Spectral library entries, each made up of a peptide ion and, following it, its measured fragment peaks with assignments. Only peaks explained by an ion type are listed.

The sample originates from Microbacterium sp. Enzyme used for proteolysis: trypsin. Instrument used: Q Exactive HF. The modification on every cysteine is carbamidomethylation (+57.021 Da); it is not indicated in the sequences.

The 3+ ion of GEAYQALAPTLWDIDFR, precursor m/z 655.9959
136.076/45 imm(Y); 159.078/13 a2; 159.092/45 imm(W);
171.114/7 int(PT-CO); 175.119/24 y1; 181.098/10 int(PT-H2O);
187.071/36 b2; 199.108/6 int(PT); 258.110/23 b3;
322.187/100 y2; 437.214/7 y3; 550.298/10 y4;
665.328/40 y5; 851.402/45 y6; 964.489/10 y7;
1065.536/9 y8; 1162.595/7 y9
Probability correct: 0.99

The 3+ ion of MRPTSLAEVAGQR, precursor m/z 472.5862
102.055/30 imm(E); 158.092/7 y1-NH3; 175.119/100 y1;
271.122/7 b2-NH3; 360.199/50 y3; 431.236/74 y4;
530.307/38 y5; 555.270/13 b5-H2O; 573.285/21 b5;
659.350/26 y6; 686.367/29 b6; 730.388/15 y7;
757.401/32 b7; 858.449/6 a8; 886.445/54 b8
Probability correct: 0.99